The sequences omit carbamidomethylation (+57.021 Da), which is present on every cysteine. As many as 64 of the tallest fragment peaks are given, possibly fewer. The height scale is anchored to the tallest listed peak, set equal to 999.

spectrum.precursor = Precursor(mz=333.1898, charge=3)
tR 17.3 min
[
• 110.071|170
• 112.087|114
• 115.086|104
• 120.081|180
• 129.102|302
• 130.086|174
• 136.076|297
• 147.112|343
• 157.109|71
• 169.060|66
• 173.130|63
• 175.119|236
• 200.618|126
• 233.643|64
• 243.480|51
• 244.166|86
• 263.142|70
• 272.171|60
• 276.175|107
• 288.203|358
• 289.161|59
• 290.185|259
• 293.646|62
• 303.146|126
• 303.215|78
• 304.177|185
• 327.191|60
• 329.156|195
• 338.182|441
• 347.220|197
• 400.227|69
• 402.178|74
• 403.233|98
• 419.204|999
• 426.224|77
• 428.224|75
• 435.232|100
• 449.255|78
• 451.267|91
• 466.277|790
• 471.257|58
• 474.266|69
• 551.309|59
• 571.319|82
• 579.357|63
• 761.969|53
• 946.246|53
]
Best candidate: RFDIYRK
P(correct): 0.98
PTMs: none; Formula: C46H72N14O11; Calculated monoisotopic mass: 996.5505 Da; Error: -2.9 ppm; Bonds covered: 5 of 6; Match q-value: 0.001
Peak identities: Imm-R-17 (112.087); Imm-F (120.081); y1-18 (129.102); y1-17 (130.086); Imm-Y (136.076); y1 (147.112); y3(2+) (233.643); y4(2+) (290.185); y2 (303.215); b2 (304.177); parent-18(3+) (327.191); b3-17 (402.178); b3 (419.204); b6(2+) (426.224); y3-17 (449.255); y3 (466.277); y4 (579.357)

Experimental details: The study's record names Homo sapiens and Mus musculus. Experimental condition: strain: C57BL/6; material: cerebellum; genotype: Sacs knockout; extract: whole tissue lysate (8 M urea); method: Orbitrap Exploris 480. The protease here was trypsin. Method used for fragmentation: HCD.